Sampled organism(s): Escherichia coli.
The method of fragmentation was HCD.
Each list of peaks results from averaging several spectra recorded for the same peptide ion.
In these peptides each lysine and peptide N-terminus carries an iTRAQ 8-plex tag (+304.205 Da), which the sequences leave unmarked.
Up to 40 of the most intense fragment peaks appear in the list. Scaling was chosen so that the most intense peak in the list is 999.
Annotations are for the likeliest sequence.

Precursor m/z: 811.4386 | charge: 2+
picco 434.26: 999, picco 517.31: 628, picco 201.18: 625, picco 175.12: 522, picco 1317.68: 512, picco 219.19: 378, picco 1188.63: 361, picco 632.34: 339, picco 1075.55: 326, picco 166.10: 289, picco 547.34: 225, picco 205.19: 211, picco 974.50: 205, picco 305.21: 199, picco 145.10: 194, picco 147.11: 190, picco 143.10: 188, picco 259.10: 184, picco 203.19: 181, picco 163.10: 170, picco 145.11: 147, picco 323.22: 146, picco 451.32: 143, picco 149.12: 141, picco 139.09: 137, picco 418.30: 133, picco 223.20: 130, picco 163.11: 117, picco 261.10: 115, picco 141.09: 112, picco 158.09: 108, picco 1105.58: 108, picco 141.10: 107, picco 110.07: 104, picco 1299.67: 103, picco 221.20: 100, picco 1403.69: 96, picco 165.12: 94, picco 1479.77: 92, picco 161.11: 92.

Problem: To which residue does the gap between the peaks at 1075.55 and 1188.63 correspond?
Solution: They sit 113.08 apart, and that matches leucine or isoleucine (L/I) (residue mass 113.08).

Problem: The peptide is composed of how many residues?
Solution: Residue count: 12.

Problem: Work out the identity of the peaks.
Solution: 434.26 b1, 517.31 y4, 175.12 y1, 1188.63 y11, 632.34 y5, 1075.55 y10, 547.34 b2, 974.50 y9, 305.21 tag ion, 158.09 y1-17, 1105.58 b8

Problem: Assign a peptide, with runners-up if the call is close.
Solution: EITGGLDDTQLR - secure, 99%

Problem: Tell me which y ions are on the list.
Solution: y1, y4, y5, y9, y10 and y11.